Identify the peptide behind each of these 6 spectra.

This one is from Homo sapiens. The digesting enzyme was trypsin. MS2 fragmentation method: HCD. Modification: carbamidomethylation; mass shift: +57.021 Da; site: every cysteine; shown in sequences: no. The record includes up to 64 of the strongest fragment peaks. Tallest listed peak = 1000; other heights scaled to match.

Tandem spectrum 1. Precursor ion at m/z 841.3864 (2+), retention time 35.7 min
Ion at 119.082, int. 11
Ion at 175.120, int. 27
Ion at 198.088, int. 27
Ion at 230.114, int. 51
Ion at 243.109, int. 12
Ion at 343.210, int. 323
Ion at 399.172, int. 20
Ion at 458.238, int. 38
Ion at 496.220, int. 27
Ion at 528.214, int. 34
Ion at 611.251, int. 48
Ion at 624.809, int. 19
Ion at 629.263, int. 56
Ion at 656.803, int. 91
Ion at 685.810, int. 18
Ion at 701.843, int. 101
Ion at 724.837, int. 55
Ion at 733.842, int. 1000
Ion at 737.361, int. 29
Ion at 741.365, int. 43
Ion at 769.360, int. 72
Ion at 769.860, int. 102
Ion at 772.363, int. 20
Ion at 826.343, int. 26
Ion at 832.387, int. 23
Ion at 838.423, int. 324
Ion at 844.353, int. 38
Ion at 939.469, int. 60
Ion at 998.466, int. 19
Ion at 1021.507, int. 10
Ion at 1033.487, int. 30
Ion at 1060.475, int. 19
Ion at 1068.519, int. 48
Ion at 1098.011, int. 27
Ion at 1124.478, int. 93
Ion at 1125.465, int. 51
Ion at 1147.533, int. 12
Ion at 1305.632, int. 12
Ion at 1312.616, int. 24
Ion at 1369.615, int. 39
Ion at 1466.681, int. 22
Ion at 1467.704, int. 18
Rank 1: GSAPGPM(+15.99)ETPPWDPAR
Certainty: 99%
Peak labels:
Ion at 119.082, int. 11 = unknown
Ion at 175.120, int. 27 = y1
Ion at 198.088, int. 27 = b3-H2O
Ion at 230.114, int. 51 = unknown
Ion at 243.109, int. 12 = unknown
Ion at 343.210, int. 323 = y3
Ion at 399.172, int. 20 = int. PGPM(+15.99)
Ion at 458.238, int. 38 = y4
Ion at 496.220, int. 27 = int. PPWD
Ion at 528.214, int. 34 = int. PGPM(+15.99)E
Ion at 611.251, int. 48 = unknown
Ion at 624.809, int. 19 = y11-CH4SO++
Ion at 629.263, int. 56 = int. PGPM(+15.99)ET
Ion at 656.803, int. 91 = y11++
Ion at 685.810, int. 18 = unknown
Ion at 701.843, int. 101 = y13-CH4SO++
Ion at 724.837, int. 55 = y13-H2O++
Ion at 733.842, int. 1000 = y13++
Ion at 737.361, int. 29 = y14-CH4SO++
Ion at 741.365, int. 43 = y6
Ion at 769.360, int. 72 = y14++
Ion at 769.860, int. 102 = y14++ 13C
Ion at 772.363, int. 20 = unknown
Ion at 826.343, int. 26 = b9-H2O
Ion at 832.387, int. 23 = parent-H2O++
Ion at 838.423, int. 324 = y7
Ion at 844.353, int. 38 = b9
Ion at 939.469, int. 60 = y8
Ion at 998.466, int. 19 = unknown
Ion at 1021.507, int. 10 = unknown
Ion at 1033.487, int. 30 = unknown
Ion at 1060.475, int. 19 = unknown
Ion at 1068.519, int. 48 = y9
Ion at 1098.011, int. 27 = unknown
Ion at 1124.478, int. 93 = unknown
Ion at 1125.465, int. 51 = unknown
Ion at 1147.533, int. 12 = unknown
Ion at 1305.632, int. 12 = y12-CH4SO
Ion at 1312.616, int. 24 = y11
Ion at 1369.615, int. 39 = y12
Ion at 1466.681, int. 22 = y13
Ion at 1467.704, int. 18 = unknown

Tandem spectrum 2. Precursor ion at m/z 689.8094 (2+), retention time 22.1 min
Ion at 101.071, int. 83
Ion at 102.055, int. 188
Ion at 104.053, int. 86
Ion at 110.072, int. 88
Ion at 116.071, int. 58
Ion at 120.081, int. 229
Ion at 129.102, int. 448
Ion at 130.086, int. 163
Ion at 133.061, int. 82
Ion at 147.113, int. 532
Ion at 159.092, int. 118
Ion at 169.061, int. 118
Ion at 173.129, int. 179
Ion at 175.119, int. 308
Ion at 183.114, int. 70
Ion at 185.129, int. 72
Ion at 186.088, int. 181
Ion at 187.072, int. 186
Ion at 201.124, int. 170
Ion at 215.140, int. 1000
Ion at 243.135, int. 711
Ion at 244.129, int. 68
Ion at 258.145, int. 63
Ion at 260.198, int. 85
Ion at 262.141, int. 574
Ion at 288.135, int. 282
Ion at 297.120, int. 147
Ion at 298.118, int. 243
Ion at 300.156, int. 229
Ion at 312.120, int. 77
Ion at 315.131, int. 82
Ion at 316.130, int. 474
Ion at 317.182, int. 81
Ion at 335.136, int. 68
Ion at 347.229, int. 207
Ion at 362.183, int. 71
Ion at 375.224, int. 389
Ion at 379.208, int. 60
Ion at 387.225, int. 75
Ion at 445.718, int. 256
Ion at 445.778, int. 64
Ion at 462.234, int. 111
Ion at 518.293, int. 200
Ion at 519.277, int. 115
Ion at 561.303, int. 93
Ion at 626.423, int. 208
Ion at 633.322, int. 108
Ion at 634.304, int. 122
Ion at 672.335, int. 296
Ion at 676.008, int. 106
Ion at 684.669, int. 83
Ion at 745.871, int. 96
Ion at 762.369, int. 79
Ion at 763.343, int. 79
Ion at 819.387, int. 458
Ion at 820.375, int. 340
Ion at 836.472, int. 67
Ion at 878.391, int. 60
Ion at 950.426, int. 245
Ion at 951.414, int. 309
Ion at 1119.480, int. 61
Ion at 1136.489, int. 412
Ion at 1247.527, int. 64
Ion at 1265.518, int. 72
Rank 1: LEGQ(+0.98)MGEDGNSIK
Certainty: 85%
Also possible: LEGQMGEDGN(+0.98)SIK (prob. 10%)
The site of the modification is ambiguous.
Peak labels for the leading candidate:
Ion at 101.071, int. 83 = unknown
Ion at 102.055, int. 188 = imm. E
Ion at 104.053, int. 86 = imm. M
Ion at 110.072, int. 88 = unknown
Ion at 116.071, int. 58 = unknown
Ion at 120.081, int. 229 = unknown
Ion at 129.102, int. 448 = y1-H2O
Ion at 130.086, int. 163 = y1-NH3
Ion at 133.061, int. 82 = unknown
Ion at 147.113, int. 532 = y1
Ion at 159.092, int. 118 = unknown
Ion at 169.061, int. 118 = unknown
Ion at 173.129, int. 179 = unknown
Ion at 175.119, int. 308 = unknown
Ion at 183.114, int. 70 = unknown
Ion at 185.129, int. 72 = unknown
Ion at 186.088, int. 181 = unknown
Ion at 187.072, int. 186 = unknown
Ion at 201.124, int. 170 = unknown
Ion at 215.140, int. 1000 = a2
Ion at 243.135, int. 711 = b2
Ion at 244.129, int. 68 = unknown
Ion at 258.145, int. 63 = unknown
Ion at 260.198, int. 85 = y2
Ion at 262.141, int. 574 = unknown
Ion at 288.135, int. 282 = unknown
Ion at 297.120, int. 147 = unknown
Ion at 298.118, int. 243 = unknown
Ion at 300.156, int. 229 = b3
Ion at 312.120, int. 77 = unknown
Ion at 315.131, int. 82 = unknown
Ion at 316.130, int. 474 = unknown
Ion at 317.182, int. 81 = unknown
Ion at 335.136, int. 68 = unknown
Ion at 347.229, int. 207 = y3
Ion at 362.183, int. 71 = unknown
Ion at 375.224, int. 389 = unknown
Ion at 379.208, int. 60 = unknown
Ion at 387.225, int. 75 = unknown
Ion at 445.718, int. 256 = unknown
Ion at 445.778, int. 64 = unknown
Ion at 462.234, int. 111 = unknown
Ion at 518.293, int. 200 = y5
Ion at 519.277, int. 115 = unknown
Ion at 561.303, int. 93 = unknown
Ion at 626.423, int. 208 = unknown
Ion at 633.322, int. 108 = y6
Ion at 634.304, int. 122 = unknown
Ion at 672.335, int. 296 = unknown
Ion at 676.008, int. 106 = unknown
Ion at 684.669, int. 83 = unknown
Ion at 745.871, int. 96 = unknown
Ion at 762.369, int. 79 = y7
Ion at 763.343, int. 79 = unknown
Ion at 819.387, int. 458 = y8
Ion at 820.375, int. 340 = unknown
Ion at 836.472, int. 67 = unknown
Ion at 878.391, int. 60 = unknown
Ion at 950.426, int. 245 = y9
Ion at 951.414, int. 309 = unknown
Ion at 1119.480, int. 61 = unknown
Ion at 1136.489, int. 412 = y11
Ion at 1247.527, int. 64 = y12-H2O
Ion at 1265.518, int. 72 = unknown

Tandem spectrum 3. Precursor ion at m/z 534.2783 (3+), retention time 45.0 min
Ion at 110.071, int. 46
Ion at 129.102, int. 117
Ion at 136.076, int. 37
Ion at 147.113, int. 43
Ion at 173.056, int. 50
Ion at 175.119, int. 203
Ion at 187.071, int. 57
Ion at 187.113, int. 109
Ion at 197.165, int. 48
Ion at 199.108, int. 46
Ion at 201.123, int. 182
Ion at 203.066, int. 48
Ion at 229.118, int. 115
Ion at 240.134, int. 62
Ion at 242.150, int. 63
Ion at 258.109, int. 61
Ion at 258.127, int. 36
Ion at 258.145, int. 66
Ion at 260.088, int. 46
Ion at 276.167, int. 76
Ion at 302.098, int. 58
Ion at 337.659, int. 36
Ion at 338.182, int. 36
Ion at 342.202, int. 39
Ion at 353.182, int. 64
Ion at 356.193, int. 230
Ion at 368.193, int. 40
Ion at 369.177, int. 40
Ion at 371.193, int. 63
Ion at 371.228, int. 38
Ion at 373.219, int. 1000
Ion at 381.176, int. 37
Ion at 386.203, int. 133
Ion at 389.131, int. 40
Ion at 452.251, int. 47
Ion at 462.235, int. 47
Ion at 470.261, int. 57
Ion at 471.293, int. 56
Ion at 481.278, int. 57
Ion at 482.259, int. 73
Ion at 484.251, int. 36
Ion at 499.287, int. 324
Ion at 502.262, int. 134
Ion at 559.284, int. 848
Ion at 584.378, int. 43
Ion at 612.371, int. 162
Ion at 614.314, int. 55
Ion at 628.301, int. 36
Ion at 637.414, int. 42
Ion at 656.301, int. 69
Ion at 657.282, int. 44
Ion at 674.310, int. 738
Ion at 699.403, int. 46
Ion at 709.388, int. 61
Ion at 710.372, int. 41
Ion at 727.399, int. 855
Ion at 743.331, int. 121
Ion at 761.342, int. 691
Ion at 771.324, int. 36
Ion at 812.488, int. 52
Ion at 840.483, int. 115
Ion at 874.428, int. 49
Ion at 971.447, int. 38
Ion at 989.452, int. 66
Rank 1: KEQLLDLSN(+0.98)GEPTR
Certainty: 99%
Peak labels:
Ion at 110.071, int. 46 = unknown
Ion at 129.102, int. 117 = unknown
Ion at 136.076, int. 37 = unknown
Ion at 147.113, int. 43 = unknown
Ion at 173.056, int. 50 = int. N(+0.98)G
Ion at 175.119, int. 203 = y1
Ion at 187.071, int. 57 = int. GE
Ion at 187.113, int. 109 = y3++
Ion at 197.165, int. 48 = unknown
Ion at 199.108, int. 46 = int. PT
Ion at 201.123, int. 182 = int. LS
Ion at 203.066, int. 48 = int. SN(+0.98)
Ion at 229.118, int. 115 = int. LD
Ion at 240.134, int. 62 = b2-H2O
Ion at 242.150, int. 63 = int. QL
Ion at 258.109, int. 61 = int. EQ
Ion at 258.127, int. 36 = unknown
Ion at 258.145, int. 66 = b2
Ion at 260.088, int. 46 = int. SN(+0.98)G
Ion at 276.167, int. 76 = y2
Ion at 302.098, int. 58 = int. N(+0.98)GE
Ion at 337.659, int. 36 = y6++
Ion at 338.182, int. 36 = unknown
Ion at 342.202, int. 39 = int. LLD
Ion at 353.182, int. 64 = int. EQL-H2O
Ion at 356.193, int. 230 = y3-NH3
Ion at 368.193, int. 40 = b3-H2O
Ion at 369.177, int. 40 = b3-NH3
Ion at 371.193, int. 63 = int. EQL
Ion at 371.228, int. 38 = unknown
Ion at 373.219, int. 1000 = y3
Ion at 381.176, int. 37 = y7++
Ion at 386.203, int. 133 = b3
Ion at 389.131, int. 40 = int. SN(+0.98)GE
Ion at 452.251, int. 47 = unknown
Ion at 462.235, int. 47 = unknown
Ion at 470.261, int. 57 = int. QLLD
Ion at 471.293, int. 56 = a4
Ion at 481.278, int. 57 = b4-H2O
Ion at 482.259, int. 73 = b4-NH3
Ion at 484.251, int. 36 = y4-H2O
Ion at 499.287, int. 324 = b4
Ion at 502.262, int. 134 = y4
Ion at 559.284, int. 848 = y5
Ion at 584.378, int. 43 = a5
Ion at 612.371, int. 162 = b5
Ion at 614.314, int. 55 = unknown
Ion at 628.301, int. 36 = unknown
Ion at 637.414, int. 42 = unknown
Ion at 656.301, int. 69 = y6-H2O
Ion at 657.282, int. 44 = y6-NH3
Ion at 674.310, int. 738 = y6
Ion at 699.403, int. 46 = a6
Ion at 709.388, int. 61 = b6-H2O
Ion at 710.372, int. 41 = b6-NH3
Ion at 727.399, int. 855 = b6
Ion at 743.331, int. 121 = y7-H2O
Ion at 761.342, int. 691 = y7
Ion at 771.324, int. 36 = unknown
Ion at 812.488, int. 52 = a7
Ion at 840.483, int. 115 = b7
Ion at 874.428, int. 49 = y8
Ion at 971.447, int. 38 = y9-H2O
Ion at 989.452, int. 66 = y9

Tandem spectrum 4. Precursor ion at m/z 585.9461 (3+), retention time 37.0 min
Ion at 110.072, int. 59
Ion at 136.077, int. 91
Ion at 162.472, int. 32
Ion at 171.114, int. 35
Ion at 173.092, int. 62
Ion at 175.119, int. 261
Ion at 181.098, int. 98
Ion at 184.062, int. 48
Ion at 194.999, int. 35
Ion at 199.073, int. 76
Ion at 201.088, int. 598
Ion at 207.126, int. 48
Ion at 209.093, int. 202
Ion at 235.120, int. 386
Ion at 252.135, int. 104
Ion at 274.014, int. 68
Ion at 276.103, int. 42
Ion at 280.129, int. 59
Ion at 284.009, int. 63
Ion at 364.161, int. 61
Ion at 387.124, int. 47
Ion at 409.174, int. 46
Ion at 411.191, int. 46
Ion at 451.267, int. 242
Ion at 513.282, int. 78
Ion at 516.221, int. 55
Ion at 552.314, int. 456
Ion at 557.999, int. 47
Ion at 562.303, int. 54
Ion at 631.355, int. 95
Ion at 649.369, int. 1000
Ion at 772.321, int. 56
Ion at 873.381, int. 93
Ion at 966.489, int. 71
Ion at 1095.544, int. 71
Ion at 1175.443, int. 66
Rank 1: EPAEPHETSEPTYLR
Certainty: 90%
Peak labels:
Ion at 110.072, int. 59 = imm. H
Ion at 136.077, int. 91 = imm. Y
Ion at 162.472, int. 32 = unknown
Ion at 171.114, int. 35 = unknown
Ion at 173.092, int. 62 = int. AE-CO
Ion at 175.119, int. 261 = y1
Ion at 181.098, int. 98 = unknown
Ion at 184.062, int. 48 = unknown
Ion at 194.999, int. 35 = unknown
Ion at 199.073, int. 76 = unknown
Ion at 201.088, int. 598 = int. AE
Ion at 207.126, int. 48 = int. PH-CO
Ion at 209.093, int. 202 = b2-H2O
Ion at 235.120, int. 386 = int. PH
Ion at 252.135, int. 104 = unknown
Ion at 274.014, int. 68 = unknown
Ion at 276.103, int. 42 = unknown
Ion at 280.129, int. 59 = b3-H2O
Ion at 284.009, int. 63 = unknown
Ion at 364.161, int. 61 = int. EPH
Ion at 387.124, int. 47 = unknown
Ion at 409.174, int. 46 = b4-H2O
Ion at 411.191, int. 46 = unknown
Ion at 451.267, int. 242 = y3
Ion at 513.282, int. 78 = unknown
Ion at 516.221, int. 55 = unknown
Ion at 552.314, int. 456 = y4
Ion at 557.999, int. 47 = unknown
Ion at 562.303, int. 54 = unknown
Ion at 631.355, int. 95 = y5-H2O
Ion at 649.369, int. 1000 = y5
Ion at 772.321, int. 56 = b7-H2O
Ion at 873.381, int. 93 = b8-H2O
Ion at 966.489, int. 71 = y8
Ion at 1095.544, int. 71 = y9
Ion at 1175.443, int. 66 = unknown

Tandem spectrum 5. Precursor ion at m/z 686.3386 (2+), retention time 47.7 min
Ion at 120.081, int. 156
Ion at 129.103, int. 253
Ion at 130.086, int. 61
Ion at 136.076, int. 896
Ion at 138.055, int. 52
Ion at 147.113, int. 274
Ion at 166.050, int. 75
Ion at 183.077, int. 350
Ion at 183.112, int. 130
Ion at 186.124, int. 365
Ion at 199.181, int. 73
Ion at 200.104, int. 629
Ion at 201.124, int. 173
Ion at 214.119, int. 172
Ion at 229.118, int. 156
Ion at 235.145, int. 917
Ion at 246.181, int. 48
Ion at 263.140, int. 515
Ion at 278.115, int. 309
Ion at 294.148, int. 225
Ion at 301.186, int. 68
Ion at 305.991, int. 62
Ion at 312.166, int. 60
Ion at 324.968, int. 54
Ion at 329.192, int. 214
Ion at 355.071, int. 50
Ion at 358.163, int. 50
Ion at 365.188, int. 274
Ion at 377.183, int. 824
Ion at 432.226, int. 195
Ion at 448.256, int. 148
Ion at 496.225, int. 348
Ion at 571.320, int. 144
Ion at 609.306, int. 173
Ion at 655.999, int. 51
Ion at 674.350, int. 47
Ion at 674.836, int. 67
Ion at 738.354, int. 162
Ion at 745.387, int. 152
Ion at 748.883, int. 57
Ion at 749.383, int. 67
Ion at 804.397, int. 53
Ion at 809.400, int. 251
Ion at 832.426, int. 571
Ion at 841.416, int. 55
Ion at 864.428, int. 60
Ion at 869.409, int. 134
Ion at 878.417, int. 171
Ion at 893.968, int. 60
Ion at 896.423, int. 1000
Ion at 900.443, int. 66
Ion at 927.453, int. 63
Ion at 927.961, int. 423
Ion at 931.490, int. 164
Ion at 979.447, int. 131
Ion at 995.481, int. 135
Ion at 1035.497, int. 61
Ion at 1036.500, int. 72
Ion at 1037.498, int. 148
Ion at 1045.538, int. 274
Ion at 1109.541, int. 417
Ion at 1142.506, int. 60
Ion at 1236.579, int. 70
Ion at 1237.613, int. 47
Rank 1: VYNVSAEIMAM(+15.99)K
Certainty: 99%
Peak labels:
Ion at 120.081, int. 156 = unknown
Ion at 129.103, int. 253 = y1-H2O
Ion at 130.086, int. 61 = y1-NH3
Ion at 136.076, int. 896 = imm. Y
Ion at 138.055, int. 52 = unknown
Ion at 147.113, int. 274 = y1
Ion at 166.050, int. 75 = unknown
Ion at 183.077, int. 350 = unknown
Ion at 183.112, int. 130 = unknown
Ion at 186.124, int. 365 = int. NV-CO
Ion at 199.181, int. 73 = unknown
Ion at 200.104, int. 629 = unknown
Ion at 201.124, int. 173 = unknown
Ion at 214.119, int. 172 = int. NV
Ion at 229.118, int. 156 = unknown
Ion at 235.145, int. 917 = a2
Ion at 246.181, int. 48 = unknown
Ion at 263.140, int. 515 = b2
Ion at 278.115, int. 309 = int. YN
Ion at 294.148, int. 225 = y2
Ion at 301.186, int. 68 = y3-CH4SO
Ion at 305.991, int. 62 = unknown
Ion at 312.166, int. 60 = unknown
Ion at 324.968, int. 54 = unknown
Ion at 329.192, int. 214 = unknown
Ion at 355.071, int. 50 = unknown
Ion at 358.163, int. 50 = unknown
Ion at 365.188, int. 274 = y3
Ion at 377.183, int. 824 = b3
Ion at 432.226, int. 195 = y4-CH4SO
Ion at 448.256, int. 148 = unknown
Ion at 496.225, int. 348 = y4
Ion at 571.320, int. 144 = unknown
Ion at 609.306, int. 173 = y5
Ion at 655.999, int. 51 = unknown
Ion at 674.350, int. 47 = unknown
Ion at 674.836, int. 67 = unknown
Ion at 738.354, int. 162 = y6
Ion at 745.387, int. 152 = unknown
Ion at 748.883, int. 57 = unknown
Ion at 749.383, int. 67 = unknown
Ion at 804.397, int. 53 = unknown
Ion at 809.400, int. 251 = y7
Ion at 832.426, int. 571 = y8-CH4SO
Ion at 841.416, int. 55 = unknown
Ion at 864.428, int. 60 = unknown
Ion at 869.409, int. 134 = unknown
Ion at 878.417, int. 171 = y8-H2O
Ion at 893.968, int. 60 = unknown
Ion at 896.423, int. 1000 = y8
Ion at 900.443, int. 66 = unknown
Ion at 927.453, int. 63 = unknown
Ion at 927.961, int. 423 = unknown
Ion at 931.490, int. 164 = y9-CH4SO
Ion at 979.447, int. 131 = unknown
Ion at 995.481, int. 135 = y9
Ion at 1035.497, int. 61 = unknown
Ion at 1036.500, int. 72 = unknown
Ion at 1037.498, int. 148 = unknown
Ion at 1045.538, int. 274 = y10-CH4SO
Ion at 1109.541, int. 417 = y10
Ion at 1142.506, int. 60 = unknown
Ion at 1236.579, int. 70 = unknown
Ion at 1237.613, int. 47 = unknown

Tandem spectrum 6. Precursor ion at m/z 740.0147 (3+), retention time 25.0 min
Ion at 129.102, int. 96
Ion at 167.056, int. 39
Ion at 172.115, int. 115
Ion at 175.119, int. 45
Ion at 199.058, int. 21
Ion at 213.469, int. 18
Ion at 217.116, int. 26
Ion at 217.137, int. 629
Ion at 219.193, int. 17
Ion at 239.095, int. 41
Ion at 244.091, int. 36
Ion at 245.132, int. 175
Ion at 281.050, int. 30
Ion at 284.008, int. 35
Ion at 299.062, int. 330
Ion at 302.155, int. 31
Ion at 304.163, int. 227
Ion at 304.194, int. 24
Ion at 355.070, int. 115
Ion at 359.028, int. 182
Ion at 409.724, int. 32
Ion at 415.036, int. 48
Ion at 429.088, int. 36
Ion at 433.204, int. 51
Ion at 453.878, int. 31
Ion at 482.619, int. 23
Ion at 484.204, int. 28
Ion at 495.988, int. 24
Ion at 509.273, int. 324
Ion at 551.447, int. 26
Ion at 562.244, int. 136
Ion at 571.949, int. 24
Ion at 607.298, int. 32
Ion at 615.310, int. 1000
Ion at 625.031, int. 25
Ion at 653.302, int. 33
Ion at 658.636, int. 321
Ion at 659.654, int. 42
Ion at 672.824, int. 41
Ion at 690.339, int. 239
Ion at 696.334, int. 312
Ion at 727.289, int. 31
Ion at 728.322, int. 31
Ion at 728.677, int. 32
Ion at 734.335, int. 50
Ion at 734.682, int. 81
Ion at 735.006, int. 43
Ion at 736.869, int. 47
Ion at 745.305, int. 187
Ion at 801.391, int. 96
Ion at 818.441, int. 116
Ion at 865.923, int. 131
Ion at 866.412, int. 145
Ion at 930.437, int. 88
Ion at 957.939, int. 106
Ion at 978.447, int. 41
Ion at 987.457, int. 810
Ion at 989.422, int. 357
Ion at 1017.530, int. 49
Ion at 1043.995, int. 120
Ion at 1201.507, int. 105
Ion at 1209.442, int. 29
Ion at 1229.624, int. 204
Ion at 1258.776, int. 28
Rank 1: MLGGEEEKDPDAQKKEEER
Certainty: 99%
Peak labels:
Ion at 129.102, int. 96 = unknown
Ion at 167.056, int. 39 = unknown
Ion at 172.115, int. 115 = unknown
Ion at 175.119, int. 45 = y1
Ion at 199.058, int. 21 = unknown
Ion at 213.469, int. 18 = unknown
Ion at 217.116, int. 26 = unknown
Ion at 217.137, int. 629 = a2
Ion at 219.193, int. 17 = unknown
Ion at 239.095, int. 41 = unknown
Ion at 244.091, int. 36 = int. GGE
Ion at 245.132, int. 175 = b2
Ion at 281.050, int. 30 = unknown
Ion at 284.008, int. 35 = unknown
Ion at 299.062, int. 330 = unknown
Ion at 302.155, int. 31 = b3
Ion at 304.163, int. 227 = y2
Ion at 304.194, int. 24 = unknown
Ion at 355.070, int. 115 = unknown
Ion at 359.028, int. 182 = unknown
Ion at 409.724, int. 32 = y6++
Ion at 415.036, int. 48 = unknown
Ion at 429.088, int. 36 = unknown
Ion at 433.204, int. 51 = y3
Ion at 453.878, int. 31 = unknown
Ion at 482.619, int. 23 = unknown
Ion at 484.204, int. 28 = unknown
Ion at 495.988, int. 24 = unknown
Ion at 509.273, int. 324 = y8++
Ion at 551.447, int. 26 = unknown
Ion at 562.244, int. 136 = y4
Ion at 571.949, int. 24 = unknown
Ion at 607.298, int. 32 = unknown
Ion at 615.310, int. 1000 = y10++
Ion at 625.031, int. 25 = unknown
Ion at 653.302, int. 33 = unknown
Ion at 658.636, int. 321 = y17+++
Ion at 659.654, int. 42 = unknown
Ion at 672.824, int. 41 = y11++
Ion at 690.339, int. 239 = y5
Ion at 696.334, int. 312 = y18+++
Ion at 727.289, int. 31 = unknown
Ion at 728.322, int. 31 = unknown
Ion at 728.677, int. 32 = unknown
Ion at 734.335, int. 50 = parent-NH3+++
Ion at 734.682, int. 81 = unknown
Ion at 735.006, int. 43 = unknown
Ion at 736.869, int. 47 = y12++
Ion at 745.305, int. 187 = unknown
Ion at 801.391, int. 96 = y13++
Ion at 818.441, int. 116 = y6
Ion at 865.923, int. 131 = y14++
Ion at 866.412, int. 145 = unknown
Ion at 930.437, int. 88 = y15++
Ion at 957.939, int. 106 = b17++
Ion at 978.447, int. 41 = y17-H2O++
Ion at 987.457, int. 810 = y17++
Ion at 989.422, int. 357 = b9
Ion at 1017.530, int. 49 = y8
Ion at 1043.995, int. 120 = y18++
Ion at 1201.507, int. 105 = b11
Ion at 1209.442, int. 29 = unknown
Ion at 1229.624, int. 204 = y10
Ion at 1258.776, int. 28 = unknown